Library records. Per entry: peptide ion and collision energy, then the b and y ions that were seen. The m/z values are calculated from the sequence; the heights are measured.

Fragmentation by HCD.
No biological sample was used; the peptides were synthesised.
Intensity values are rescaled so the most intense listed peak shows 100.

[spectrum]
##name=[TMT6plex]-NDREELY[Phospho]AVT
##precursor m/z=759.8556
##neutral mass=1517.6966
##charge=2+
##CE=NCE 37
m/z,Height,assignment
120.066,2,y(1)
219.134,5,y(2)
344.213,4,b(1)
437.217,42,b(5)^2
459.240,12,b(2)
493.759,32,b(6)^2
615.274,100,b(7)^2
650.792,65,b(8)^2
700.326,20,b(9)^2
873.426,5,b(5)
986.510,3,b(6)
1060.471,4,y(8)
1229.540,3,b(7)
1300.577,5,b(8)

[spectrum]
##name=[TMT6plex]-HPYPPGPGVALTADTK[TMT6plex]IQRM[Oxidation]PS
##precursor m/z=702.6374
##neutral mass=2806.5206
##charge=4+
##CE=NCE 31
m/z,Height,assignment
203.103,1,y(2)
314.176,18,b(3)^2
362.703,6,b(4)^2
367.229,26,b(1)
439.740,3,b(6)^2
464.282,5,b(2)
516.777,6,b(8)^2
552.823,3,y(7)^2
566.311,4,b(9)^2
601.830,5,b(10)^2
603.347,9,y(8)^2
627.345,85,b(3)
644.026,5,y(16)^3
660.861,2,y(9)^2
695.384,6,y(18)^3
696.379,5,y(10)^2
727.735,100,y(19)^3
746.903,8,y(11)^2
803.445,6,y(12)^2
838.964,8,y(13)^2
878.472,4,b(6)
888.498,2,y(14)^2
917.009,2,y(15)^2
965.535,4,y(16)^2
994.046,5,y(17)^2
1042.572,9,y(18)^2
1091.099,2,y(19)^2

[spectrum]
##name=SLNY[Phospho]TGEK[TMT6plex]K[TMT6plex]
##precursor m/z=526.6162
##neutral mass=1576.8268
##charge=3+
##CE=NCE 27
m/z,Height,assignment
201.123,18,b(2)
315.166,4,b(3)
367.270,5,y(2)^2
376.276,9,y(1)
431.792,3,y(3)^2
460.302,31,y(4)^2
510.826,59,y(5)^2
558.196,11,b(4)
601.786,3,b(8)^2
632.341,38,y(6)^2
659.244,2,b(5)
689.363,100,y(7)^2

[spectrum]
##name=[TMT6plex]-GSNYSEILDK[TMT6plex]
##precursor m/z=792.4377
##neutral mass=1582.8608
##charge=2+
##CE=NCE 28
m/z,Height,assignment
287.192,6,b(1)
374.224,6,b(2)
376.276,100,y(1)
488.267,9,b(3)
491.303,13,y(2)
604.387,12,y(3)
651.330,8,b(4)
717.471,9,y(4)
738.362,5,b(5)
846.513,3,y(5)
867.405,12,b(6)
933.545,6,y(6)
980.489,7,b(7)
1093.573,5,b(8)
1096.609,2,y(7)
1208.600,22,b(9)
1210.652,4,y(8)
1297.684,1,y(9)

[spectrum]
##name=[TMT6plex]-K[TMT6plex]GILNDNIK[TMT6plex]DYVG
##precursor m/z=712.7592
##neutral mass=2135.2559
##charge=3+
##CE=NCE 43
m/z,Height,assignment
175.108,7,y(2)
294.218,15,b(1)^2
322.728,66,b(2)^2
379.270,68,b(3)^2
435.812,23,b(4)^2
492.834,24,b(5)^2
550.347,100,b(6)^2
587.428,20,b(1)
607.369,56,b(7)^2
644.450,17,b(2)
663.911,9,b(8)^2
757.534,14,b(3)
810.456,16,y(5)
870.618,5,b(4)
900.053,3,b(10)^2
923.540,4,y(6)
984.661,5,b(5)
1037.583,6,y(7)
1099.688,12,b(6)
1152.610,2,y(8)
1213.730,11,b(7)
1326.815,3,b(8)
1379.737,2,y(10)